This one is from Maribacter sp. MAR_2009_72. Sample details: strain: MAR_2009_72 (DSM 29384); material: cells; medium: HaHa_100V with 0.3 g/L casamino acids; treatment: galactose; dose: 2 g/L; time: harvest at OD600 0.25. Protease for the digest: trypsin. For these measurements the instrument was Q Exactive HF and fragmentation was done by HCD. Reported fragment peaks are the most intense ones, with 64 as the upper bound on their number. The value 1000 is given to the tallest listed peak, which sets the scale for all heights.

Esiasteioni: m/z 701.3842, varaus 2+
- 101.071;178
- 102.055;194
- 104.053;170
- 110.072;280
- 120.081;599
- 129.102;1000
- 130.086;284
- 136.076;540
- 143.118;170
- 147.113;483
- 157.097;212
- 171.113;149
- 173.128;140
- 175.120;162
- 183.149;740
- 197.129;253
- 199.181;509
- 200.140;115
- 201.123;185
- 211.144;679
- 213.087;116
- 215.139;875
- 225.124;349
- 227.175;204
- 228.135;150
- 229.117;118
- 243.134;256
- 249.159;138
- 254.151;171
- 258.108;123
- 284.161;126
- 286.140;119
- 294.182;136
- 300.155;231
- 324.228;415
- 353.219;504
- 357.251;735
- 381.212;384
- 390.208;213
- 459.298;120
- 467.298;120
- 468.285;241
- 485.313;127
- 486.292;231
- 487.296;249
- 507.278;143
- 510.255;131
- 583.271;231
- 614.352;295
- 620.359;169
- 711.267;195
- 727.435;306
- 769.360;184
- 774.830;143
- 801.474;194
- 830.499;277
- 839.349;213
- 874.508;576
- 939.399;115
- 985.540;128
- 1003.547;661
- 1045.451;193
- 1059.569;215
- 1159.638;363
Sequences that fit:
1) ELGVEFLEQPLK: 0.99
Chemical formula: C65H104N14O20 | Precursor error: -0.9 ppm | Protein match: Dipeptide epimerase (CJ263_16845, A0A223V920) | Protein positions: 196-207
Ion assignments:
m/z 129.102: y1-H2O
m/z 215.139: a2
m/z 357.251: y3
m/z 1003.547: y8
m/z 120.081: imm(F)
m/z 874.508: y7
m/z 147.113: y1
m/z 381.212: b4-H2O
m/z 1159.638: y10
m/z 225.124: b2-H2O
m/z 727.435: y6
m/z 614.352: y5
m/z 130.086: y1-NH3
m/z 243.134: b2
m/z 468.285: y4-NH3
m/z 300.155: b3
m/z 102.055: a1
m/z 101.071: imm(Q)
m/z 510.255: b5-H2O
m/z 985.540: y8-H2O
m/z 485.313: y4
m/z 467.298: y4-H2O
m/z 286.140: int(GVE)